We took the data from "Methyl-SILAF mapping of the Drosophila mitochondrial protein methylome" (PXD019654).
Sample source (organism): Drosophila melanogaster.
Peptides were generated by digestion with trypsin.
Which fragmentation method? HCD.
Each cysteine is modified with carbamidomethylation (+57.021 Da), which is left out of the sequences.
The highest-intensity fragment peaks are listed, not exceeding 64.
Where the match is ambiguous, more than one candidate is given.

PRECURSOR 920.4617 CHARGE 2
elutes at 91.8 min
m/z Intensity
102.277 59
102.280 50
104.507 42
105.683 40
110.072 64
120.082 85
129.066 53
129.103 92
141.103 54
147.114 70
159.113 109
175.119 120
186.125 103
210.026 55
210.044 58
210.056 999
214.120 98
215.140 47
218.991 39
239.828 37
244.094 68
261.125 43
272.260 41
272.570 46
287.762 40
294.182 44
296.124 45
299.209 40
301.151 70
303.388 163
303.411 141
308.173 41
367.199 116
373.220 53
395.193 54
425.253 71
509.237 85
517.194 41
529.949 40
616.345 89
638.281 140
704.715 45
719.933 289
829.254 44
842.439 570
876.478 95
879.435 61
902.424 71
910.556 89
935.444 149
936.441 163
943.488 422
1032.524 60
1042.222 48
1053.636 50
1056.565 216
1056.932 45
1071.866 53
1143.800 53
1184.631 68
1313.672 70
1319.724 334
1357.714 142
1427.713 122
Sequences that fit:
#1 EPSVNEQLTPEEALQR | high
PTMs: none
Elemental formula: C77H126N22O30
Error: +4.3 ppm
Intensity explained: 30%
Bonds covered: 8 of 15
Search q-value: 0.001
Neutral mass: 1838.909 Da
Marked peaks:
175.119: y1
616.345: y5
842.439: y7
943.488: y8
1056.565: y9
1184.631: y10
1313.672: y11
1427.713: y12
296.124: b3-H2O
395.193: b4-H2O
509.237: b5-H2O
638.281: b6-H2O
301.151: int. SVN